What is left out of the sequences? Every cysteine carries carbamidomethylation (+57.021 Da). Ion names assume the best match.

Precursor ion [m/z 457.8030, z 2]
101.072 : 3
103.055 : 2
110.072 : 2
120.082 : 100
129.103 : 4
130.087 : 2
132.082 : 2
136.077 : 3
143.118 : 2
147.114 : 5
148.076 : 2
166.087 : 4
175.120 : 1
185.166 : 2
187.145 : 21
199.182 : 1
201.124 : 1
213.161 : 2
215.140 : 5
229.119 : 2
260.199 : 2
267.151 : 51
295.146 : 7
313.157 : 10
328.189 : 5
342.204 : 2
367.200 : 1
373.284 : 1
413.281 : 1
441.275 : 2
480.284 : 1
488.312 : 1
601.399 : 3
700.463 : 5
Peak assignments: 187.145 is a2, 700.463 is y6, 147.114 is y1, 215.140 is b2, 129.103 is y1-H2O, 601.399 is y5, 130.087 is y1-NH3, 260.199 is y2, 488.312 is y4, 373.284 is y3
Candidates:
#1 TLVLDLLK (0.99)
Mods: none | Chemical formula: C43H79N9O12 | Calculated monoisotopic mass: 913.5848 Da | Share of listed intensity explained: 20% | Cleavages seen: 6 of 7 | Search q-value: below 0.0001 | Source protein: Histone acetyltransferase (TRA1, A0A1D8PPL1) | Taxon: Candida albicans | Order taken from the database: T1-L2

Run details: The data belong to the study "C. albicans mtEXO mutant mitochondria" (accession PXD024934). Biological source: Candida albicans. The sample: material: isolated mitochondria; extract: FASP trypsin digest. Cleaved with trypsin. Which instrument and fragmentation? LTQ Orbitrap Elite and HCD.